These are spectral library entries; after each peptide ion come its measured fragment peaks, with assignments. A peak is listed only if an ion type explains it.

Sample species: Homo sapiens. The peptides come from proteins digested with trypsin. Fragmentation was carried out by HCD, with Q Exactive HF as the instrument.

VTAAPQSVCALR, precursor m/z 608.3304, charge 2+
873.458=100 "y8" / 254.149=70 "b3-H2O" / 86.097=51 "immonium L/I" / 437.233=47 "y8^2" / 183.112=39 "b2-H2O" / 158.092=27 "y1-NH3" /
173.128=26 "a2" / 648.348=23 "y6" / 201.123=18 "b2" / 272.159=18 "b3" / 175.119=17 "y1" / 1015.532=16 "y10" /
226.118=15 "internal PQ" / 101.071=13 "immonium Q" / 84.045=13 "immonium Q-NH3" / 776.410=11 "y7" / 244.129=11 "internal TAA" / 944.500=10 "y9" /
315.203=9 "a4" / 343.199=8 "b4" / 173.092=8 "internal TA" / 462.249=7 "y4" / 428.721=6 "y8-NH3^2" / 561.318=5 "y5"
Probability: 99%

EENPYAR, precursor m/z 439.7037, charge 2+
70.066=100 "immonium P" / 84.045=84 "immonium E-H2O" / 175.119=62 "y1" / 102.055=60 "a1" / 506.271=58 "y4" / 246.155=52 "y2" /
253.640=52 "y4^2" / 136.076=40 "immonium Y" / 231.098=36 "a2" / 87.056=35 "immonium N" / 241.081=28 "b2-H2O" / 409.223=27 "y3" /
620.313=23 "y5" / 259.092=23 "b2" / 229.129=7 "y2-NH3" / 112.087=6 "immonium R-NH3" / 158.092=6 "y1-NH3"
Probability: 98%

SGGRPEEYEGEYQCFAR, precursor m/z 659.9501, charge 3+
136.075=100 "immonium Y" / 713.318=79 "b7" / 787.351=79 "y6" / 973.416=66 "y8" / 496.232=66 "y4" / 624.290=64 "y5" /
876.382=52 "b8" / 1191.485=39 "b11" / 175.118=26 "y1" / 1062.442=21 "b10" / 607.264=19 "y5-NH3" / 685.328=19 "a7" /
358.181=18 "b4" / 848.387=18 "a8" / 1163.494=18 "a11" / 584.280=16 "b6" / 202.081=16 "b3" / 393.222=15 "y3" /
187.071=15 "internal EG" / 1102.452=14 "y9" / 917.392=14 "y15^2" / 916.393=13 "y7" / 246.155=12 "y2" / 292.127=10 "internal YQ" /
438.696=8 "b8^2" / 174.086=8 "a3" / 356.145=7 "internal PEE" / 357.162=7 "b7^2"
Probability: 99%